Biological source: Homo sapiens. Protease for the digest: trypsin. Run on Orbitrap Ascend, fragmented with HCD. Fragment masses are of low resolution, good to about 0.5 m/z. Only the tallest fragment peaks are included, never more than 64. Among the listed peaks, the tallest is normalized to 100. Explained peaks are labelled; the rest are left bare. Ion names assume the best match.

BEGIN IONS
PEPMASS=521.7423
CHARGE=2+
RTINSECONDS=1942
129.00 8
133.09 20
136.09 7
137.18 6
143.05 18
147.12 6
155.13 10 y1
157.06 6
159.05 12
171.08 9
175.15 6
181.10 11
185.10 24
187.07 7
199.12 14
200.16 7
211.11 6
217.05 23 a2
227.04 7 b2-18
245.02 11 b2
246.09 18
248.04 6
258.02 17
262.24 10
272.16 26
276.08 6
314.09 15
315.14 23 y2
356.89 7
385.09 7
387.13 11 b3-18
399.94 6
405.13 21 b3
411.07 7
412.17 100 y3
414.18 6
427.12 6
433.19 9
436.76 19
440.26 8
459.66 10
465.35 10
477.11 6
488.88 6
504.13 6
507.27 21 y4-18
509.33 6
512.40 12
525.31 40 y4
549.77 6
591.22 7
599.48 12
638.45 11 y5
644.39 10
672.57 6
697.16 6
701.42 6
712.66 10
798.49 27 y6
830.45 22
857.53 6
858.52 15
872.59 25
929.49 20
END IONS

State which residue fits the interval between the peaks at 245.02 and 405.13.
For a gap of 160.11, the match is cysteine (C) with carbamidomethylation, with residue mass 160.03.

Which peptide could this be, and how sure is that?
DEC[Carbamidomethyl]LLPC[Carbamidomethyl]K[Label:13C(6)15N(2)] (secure, 99%)

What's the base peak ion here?
The signal at m/z 412.17 is annotated y3: the last 3 residues (PCK), charge 1+.

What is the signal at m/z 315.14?
It is y2 at m/z 315.14: the last 2 residues (CK), charge 1+.